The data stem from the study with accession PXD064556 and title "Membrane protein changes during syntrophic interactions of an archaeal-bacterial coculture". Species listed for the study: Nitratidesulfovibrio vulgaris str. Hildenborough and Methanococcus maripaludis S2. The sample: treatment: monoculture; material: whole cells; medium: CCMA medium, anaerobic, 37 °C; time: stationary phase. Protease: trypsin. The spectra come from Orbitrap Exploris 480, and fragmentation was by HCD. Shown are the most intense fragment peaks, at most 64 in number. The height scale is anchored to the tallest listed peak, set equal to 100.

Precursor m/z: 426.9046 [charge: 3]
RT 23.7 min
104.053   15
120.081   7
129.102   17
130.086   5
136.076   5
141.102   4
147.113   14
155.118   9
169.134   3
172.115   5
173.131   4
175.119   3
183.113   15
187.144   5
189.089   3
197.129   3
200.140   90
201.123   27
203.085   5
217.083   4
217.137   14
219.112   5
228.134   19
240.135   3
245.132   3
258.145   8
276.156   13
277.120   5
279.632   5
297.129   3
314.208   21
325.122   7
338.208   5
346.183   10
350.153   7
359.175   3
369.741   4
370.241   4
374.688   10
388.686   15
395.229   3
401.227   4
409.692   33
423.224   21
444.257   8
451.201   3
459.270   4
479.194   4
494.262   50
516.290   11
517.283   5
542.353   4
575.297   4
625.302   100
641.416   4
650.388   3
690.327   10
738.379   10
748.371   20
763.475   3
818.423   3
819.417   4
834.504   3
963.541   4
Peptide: VSEEAIDFIKK (90%)
Modified residues: none
Calculated monoisotopic mass: 1277.6867 Da
Error: +4.1 ppm
Intensity explained: 8%
Protein: Translation initiation factor 2 subunit alpha (aIF2 alpha, Q6LWK2)
Protein's organism: Methanococcus maripaludis
Measured neutral mass: 1277.692 Da
Order taken from the database: V1-E3, D7-K10
Assigned peaks:
104.053   15 ?
120.081   7 imm. F
129.102   17 y1-H2O
130.086   5 y1-NH3
136.076   5 ?
141.102   4 ?
147.113   14 y1
155.118   9 ?
169.134   3 ?
172.115   5 ?
173.131   4 ?
175.119   3 ?
183.113   15 ?
187.144   5 ?
189.089   3 ?
197.129   3 ?
200.140   90 ?
201.123   27 ?
203.085   5 ?
217.083   4 ?
217.137   14 ?
219.112   5 ?
228.134   19 ?
240.135   3 ?
245.132   3 ?
258.145   8 ?
276.156   13 ?
277.120   5 ?
279.632   5 ?
297.129   3 ?
314.208   21 ?
325.122   7 ?
338.208   5 ?
346.183   10 ?
350.153   7 ?
359.175   3 ?
369.741   4 ?
370.241   4 ?
374.688   10 ?
388.686   15 ?
395.229   3 ?
401.227   4 ?
409.692   33 ?
423.224   21 ?
444.257   8 ?
451.201   3 ?
459.270   4 ?
479.194   4 ?
494.262   50 ?
516.290   11 ?
517.283   5 ?
542.353   4 ?
575.297   4 ?
625.302   100 ?
641.416   4 ?
650.388   3 y5
690.327   10 ?
738.379   10 ?
748.371   20 ?
763.475   3 y6
818.423   3 ?
819.417   4 ?
834.504   3 y7
963.541   4 y8
Likely interfering peptide: MITLKDMPTAR [z=3] - y1 175.119, b2 245.132, y4 444.257, y5 575.297, y6 690.327, y7 818.423